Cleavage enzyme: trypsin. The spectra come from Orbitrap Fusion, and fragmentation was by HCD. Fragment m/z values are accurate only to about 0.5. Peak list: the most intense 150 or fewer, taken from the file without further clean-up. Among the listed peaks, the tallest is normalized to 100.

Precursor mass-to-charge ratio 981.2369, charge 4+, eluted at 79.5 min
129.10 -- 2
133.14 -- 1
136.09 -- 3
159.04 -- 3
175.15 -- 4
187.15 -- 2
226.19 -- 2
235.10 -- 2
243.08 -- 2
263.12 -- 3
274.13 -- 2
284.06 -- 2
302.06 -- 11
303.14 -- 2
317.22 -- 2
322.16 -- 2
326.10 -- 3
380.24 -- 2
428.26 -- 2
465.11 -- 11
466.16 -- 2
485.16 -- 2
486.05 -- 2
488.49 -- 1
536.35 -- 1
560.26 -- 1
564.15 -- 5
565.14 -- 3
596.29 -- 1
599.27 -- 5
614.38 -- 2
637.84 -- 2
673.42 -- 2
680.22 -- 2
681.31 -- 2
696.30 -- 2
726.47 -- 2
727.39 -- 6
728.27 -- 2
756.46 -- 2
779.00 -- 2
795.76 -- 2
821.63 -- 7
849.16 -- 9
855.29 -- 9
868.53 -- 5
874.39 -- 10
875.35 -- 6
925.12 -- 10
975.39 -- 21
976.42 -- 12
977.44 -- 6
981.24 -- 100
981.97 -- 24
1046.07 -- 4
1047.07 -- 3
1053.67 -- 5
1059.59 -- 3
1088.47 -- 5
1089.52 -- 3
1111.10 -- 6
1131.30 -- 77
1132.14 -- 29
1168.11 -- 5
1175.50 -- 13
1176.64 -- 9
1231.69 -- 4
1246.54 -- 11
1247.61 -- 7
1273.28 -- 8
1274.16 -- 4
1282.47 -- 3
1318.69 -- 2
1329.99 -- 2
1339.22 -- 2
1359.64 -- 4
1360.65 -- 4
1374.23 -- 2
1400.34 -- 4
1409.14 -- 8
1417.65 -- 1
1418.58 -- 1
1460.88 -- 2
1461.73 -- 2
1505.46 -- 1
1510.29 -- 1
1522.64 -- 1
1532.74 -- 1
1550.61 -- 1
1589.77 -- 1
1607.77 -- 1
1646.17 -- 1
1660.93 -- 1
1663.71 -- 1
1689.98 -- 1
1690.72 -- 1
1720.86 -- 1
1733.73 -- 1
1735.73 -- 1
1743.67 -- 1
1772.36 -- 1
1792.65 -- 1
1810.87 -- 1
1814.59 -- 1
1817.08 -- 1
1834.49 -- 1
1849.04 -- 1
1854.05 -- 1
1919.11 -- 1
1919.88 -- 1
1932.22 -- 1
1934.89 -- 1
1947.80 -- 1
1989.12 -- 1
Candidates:
- WSDGLHQAVEAKEGVQIQNENQTLASITFQNYFR (confident)
PTMs: none; Calculated monoisotopic mass: 3920.9082 Da; Mass error: +2.6 ppm; Explained intensity: 33%; Precursor neutral mass: 3920.918 Da
Explained peaks: Y immonium at 136.09, y1 at 175.15, y3++ at 243.08, b2 at 274.13, y2 at 322.16, y3 at 485.16, y4 at 599.27, y11++ at 680.22, b6 at 696.30, b13++ at 726.47, y5 at 727.39, y5 M+1 at 728.27, b22+++ at 821.63, b23-H2O+++ at 849.16, b23+++ at 855.29, b16++ at 868.53, y6 at 874.39, y6 M+1 at 875.35, b17++ at 925.12, y7 at 975.39, b19++ at 1046.07, y8 at 1088.47, y8 M+1 at 1089.52, y9 at 1175.50, y9 M+1 at 1176.64, b22++ at 1231.69, y10 at 1246.54, y10 M+1 at 1247.61, b23-H2O++ at 1273.28, y11 at 1359.64, y11 M+1 at 1360.65, b25++ at 1374.23, y24++ at 1400.34, b16 at 1735.73